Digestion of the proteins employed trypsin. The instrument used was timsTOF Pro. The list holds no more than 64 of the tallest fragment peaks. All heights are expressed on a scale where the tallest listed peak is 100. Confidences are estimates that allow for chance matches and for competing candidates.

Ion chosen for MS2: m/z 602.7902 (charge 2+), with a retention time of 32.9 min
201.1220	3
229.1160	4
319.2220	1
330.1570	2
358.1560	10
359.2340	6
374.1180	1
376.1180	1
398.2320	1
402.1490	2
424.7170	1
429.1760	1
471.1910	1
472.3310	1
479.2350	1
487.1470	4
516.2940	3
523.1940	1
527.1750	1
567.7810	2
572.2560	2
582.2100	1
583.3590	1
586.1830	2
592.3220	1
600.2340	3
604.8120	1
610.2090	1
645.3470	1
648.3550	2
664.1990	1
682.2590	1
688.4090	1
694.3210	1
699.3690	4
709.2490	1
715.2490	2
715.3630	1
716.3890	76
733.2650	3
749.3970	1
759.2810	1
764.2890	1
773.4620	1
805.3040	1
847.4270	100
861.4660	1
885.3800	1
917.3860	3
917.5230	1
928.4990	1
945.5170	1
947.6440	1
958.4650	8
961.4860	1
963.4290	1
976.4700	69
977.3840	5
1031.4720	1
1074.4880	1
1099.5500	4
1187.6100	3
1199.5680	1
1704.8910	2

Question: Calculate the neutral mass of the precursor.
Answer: 1203.566 Da, found by subtracting 1.00728 from the m/z and multiplying the difference by 2.

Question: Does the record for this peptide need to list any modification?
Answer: No, none to report.

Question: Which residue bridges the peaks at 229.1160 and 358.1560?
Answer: Gap of 129.0400 observed, consistent with residue mass 129.0426 for glutamate (E).

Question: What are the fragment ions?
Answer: 359.2340 y3; 716.3890 y6; 847.4270 y7; 976.4700 y8; 229.1160 b2; 358.1560 b3; 733.2650 b6; 917.3860 b8; 958.4650 y8-H2O; 471.1910 b4-H2O; 715.2490 b6-H2O; 201.1220 a2

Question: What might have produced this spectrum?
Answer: DLEMDEIALR
Assignment confidence: secure
Runners-up: none

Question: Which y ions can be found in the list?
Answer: y3, y6, y7 and y8.